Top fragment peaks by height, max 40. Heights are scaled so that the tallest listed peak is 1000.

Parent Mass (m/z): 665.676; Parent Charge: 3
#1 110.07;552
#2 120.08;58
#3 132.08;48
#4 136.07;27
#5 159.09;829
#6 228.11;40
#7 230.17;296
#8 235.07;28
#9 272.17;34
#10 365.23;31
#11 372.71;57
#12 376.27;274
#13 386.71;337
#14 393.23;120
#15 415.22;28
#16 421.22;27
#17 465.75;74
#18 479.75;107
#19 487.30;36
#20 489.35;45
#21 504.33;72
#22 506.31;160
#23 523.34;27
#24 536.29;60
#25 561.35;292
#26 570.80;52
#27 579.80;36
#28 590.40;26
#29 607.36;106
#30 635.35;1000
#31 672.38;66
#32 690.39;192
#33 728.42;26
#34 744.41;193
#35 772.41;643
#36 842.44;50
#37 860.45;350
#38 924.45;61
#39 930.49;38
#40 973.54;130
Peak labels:
mz,ion
110.07,immonium H
136.07,immonium Y
159.09,immonium W
230.17,tag ion
235.07,SM[+15.9949] internal
365.23,a1+
376.27,y1+
386.71,b4++
393.23,b1+
479.75,b5++
487.30,y2-NH3+
504.33,y2+
506.31,b2+
536.29,b6++
561.35,y3+
570.80,b7-H2O++
579.80,b7++
607.36,a3+
635.35,b3+
672.38,y4-H2O+
690.39,y4+
744.41,a4+
772.41,b4+
860.45,y6-CH4SO+
924.45,y6+
973.54,y7-CH4SO+
ID: [+229.1629]-YLEHWLSM[+15.9949]EGQK[+229.1629]
Confidence in the match: very strong, 99%
Modifications: a TMT 6/10/11-plex tag on the N-terminus, oxidation on M8 and a TMT 6/10/11-plex tag on K12; Monoisotopic mass: 1994.0337 Da; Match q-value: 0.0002; Organism: Mus musculus; Precursor neutral mass: 1994.006 Da; Stretches of unproven order: none

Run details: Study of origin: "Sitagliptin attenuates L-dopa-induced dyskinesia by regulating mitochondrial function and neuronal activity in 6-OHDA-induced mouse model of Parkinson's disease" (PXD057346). The sample under study is from Mus musculus. Recorded for this sample: run type: fraction series; material: striatum; mixed conditions: vehicle + L-dopa and sitagliptin + L-dopa; fraction: fraction 11. The digest was prepared with trypsin. MS2 spectra: HCD, acquired on Orbitrap Exploris 240.